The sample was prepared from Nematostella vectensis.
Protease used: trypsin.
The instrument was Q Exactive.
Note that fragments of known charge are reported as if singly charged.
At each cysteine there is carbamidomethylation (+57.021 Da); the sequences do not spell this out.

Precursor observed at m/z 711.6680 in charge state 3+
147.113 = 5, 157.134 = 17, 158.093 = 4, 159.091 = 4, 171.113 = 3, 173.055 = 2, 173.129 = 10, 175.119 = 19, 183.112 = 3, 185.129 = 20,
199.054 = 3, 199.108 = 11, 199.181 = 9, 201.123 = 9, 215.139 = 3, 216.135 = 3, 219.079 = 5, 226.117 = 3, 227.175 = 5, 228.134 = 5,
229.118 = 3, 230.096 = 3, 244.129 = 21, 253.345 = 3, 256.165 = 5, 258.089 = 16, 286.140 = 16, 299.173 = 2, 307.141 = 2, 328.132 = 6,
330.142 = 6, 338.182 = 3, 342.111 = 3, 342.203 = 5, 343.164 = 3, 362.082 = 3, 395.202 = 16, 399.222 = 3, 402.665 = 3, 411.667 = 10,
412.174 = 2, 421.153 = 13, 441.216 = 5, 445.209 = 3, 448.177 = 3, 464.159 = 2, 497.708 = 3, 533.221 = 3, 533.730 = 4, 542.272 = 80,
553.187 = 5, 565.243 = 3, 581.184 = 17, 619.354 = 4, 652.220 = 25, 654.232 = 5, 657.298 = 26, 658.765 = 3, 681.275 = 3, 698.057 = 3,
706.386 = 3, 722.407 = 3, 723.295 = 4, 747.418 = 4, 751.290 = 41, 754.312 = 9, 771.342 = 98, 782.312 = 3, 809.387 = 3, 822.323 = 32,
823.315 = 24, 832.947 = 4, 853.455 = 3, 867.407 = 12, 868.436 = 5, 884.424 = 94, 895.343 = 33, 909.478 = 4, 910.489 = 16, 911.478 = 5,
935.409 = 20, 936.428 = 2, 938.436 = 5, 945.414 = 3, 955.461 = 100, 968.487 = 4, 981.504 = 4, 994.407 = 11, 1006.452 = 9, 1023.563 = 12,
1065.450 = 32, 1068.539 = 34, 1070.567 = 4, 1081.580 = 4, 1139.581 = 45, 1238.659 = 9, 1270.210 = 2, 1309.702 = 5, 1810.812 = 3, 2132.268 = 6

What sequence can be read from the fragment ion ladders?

The precursor is at m/z 711.6680, its charge is 3+, and its neutral mass is 2131.982 Da.

y series, read from the C-terminus, starting from water plus a proton (19.018):
y1 175.119: +156.101 = R
y2 338.182: +163.063 = Y
y3 395.202: +57.020 = G
y4 542.272: +147.070 = F
y5 657.298: +115.026 = D
y6 771.342: +114.044 = N
y7 884.424: +113.082 = L/I
y8 955.461: +71.037 = A
y9 1068.539: +113.078 = L/I
y10 1139.581: +71.042 = A
y11 1238.659: +99.078 = V
y12 1309.702: +71.043 = A
From the final y ion to the full peptide (MH+): 823.29 = a gap, left open

Starting from a proton (1.007), the b series reads from the N-terminus:
b? 244.129: +243.122 = a gap (could be D + K, or R + S, in either order)
b? 895.343: +651.214 = a gap, left open
b? 994.407: +99.064 = V
b? 1065.450: +71.043 = A

From b 244.129, y 1309.702 and the neutral mass: 580.17 = a gap, left open

Together the steps give [243.122 Da][580.17 Da]AVALALNDFGYR, with each open stretch written as its mass. I and L are not distinguished.

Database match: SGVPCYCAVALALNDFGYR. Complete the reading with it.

SGV weighs 243.122, for the gap of 243.122.
PC(cam)YC(cam) weighs 580.177, for the gap of 580.17.
Peptide mass: 2131.982 Da (calculated).

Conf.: 99%
Marked peaks: internal-AL-CO = 157.134, y1-NH3 = 158.093, internal-AV = 171.113, y1 = 175.119, internal-AL = 185.129, a3 = 216.135, b3-H2O = 226.117, internal-LN = 228.134, internal-PC-CO = 230.096, b3 = 244.129, internal-ALA = 256.165, internal-PC = 258.089, internal-ALN = 299.173, y2 = 338.182, internal-LND = 343.164, y3 = 395.202, internal-PCY = 421.153, y4 = 542.272, internal-PCYC = 581.184, internal-PCYCA = 652.220, y5 = 657.298, internal-PCYCAV = 751.290, y6-NH3 = 754.312, y6 = 771.342, y7-NH3 = 867.407, y7 = 884.424, b8 = 895.343, y16-H2O++ = 936.428, y8-NH3 = 938.436, y8 = 955.461, b9 = 994.407, b10 = 1065.450, y9 = 1068.539, y10 = 1139.581, y11 = 1238.659, y12 = 1309.702